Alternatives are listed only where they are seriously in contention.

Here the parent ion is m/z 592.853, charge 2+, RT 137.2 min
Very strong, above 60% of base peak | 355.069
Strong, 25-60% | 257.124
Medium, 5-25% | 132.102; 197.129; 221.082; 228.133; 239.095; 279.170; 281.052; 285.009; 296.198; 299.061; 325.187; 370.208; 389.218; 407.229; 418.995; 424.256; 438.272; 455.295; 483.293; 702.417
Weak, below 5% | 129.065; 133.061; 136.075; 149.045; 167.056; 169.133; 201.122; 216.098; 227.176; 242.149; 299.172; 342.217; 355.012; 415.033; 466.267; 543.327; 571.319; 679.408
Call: AGQLLPVVQFL [very high, 99%]
Modifications: none | Molecular formula: C57H93N13O14 | Calculated mass: 1183.6965 Da | Intensity explained: 35% | Observed mass: 1183.691 Da | Residues whose order the peaks leave open: A1-G2, P6-V7
Ions assigned: 132.102 y1 +L, 279.170 y2 +F, 407.229 y3 +Q, 702.417 y6 +PVV, 129.065 b2 +AG, 257.124 b3 +Q, 370.208 b4 +L, 483.293 b5 +L, 679.408 b7 +PV, 389.218 y3-H2O, 466.267 b5-NH3, 455.295 a5, 296.198 internal PVV, 299.172 internal GQL, 424.256 internal PVVQ

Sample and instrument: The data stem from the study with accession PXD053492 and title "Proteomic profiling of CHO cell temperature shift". The biological source of the sample is Cricetulus griseus. Conditions of this sample: strain: CHO-K1 (monoclonal antibody producing); material: cells; medium: SFM-II; treatment: 37 °C (no shift). Protein digestion was performed with trypsin. Mass spectrometer: Orbitrap Eclipse. Fragmentation method: HCD.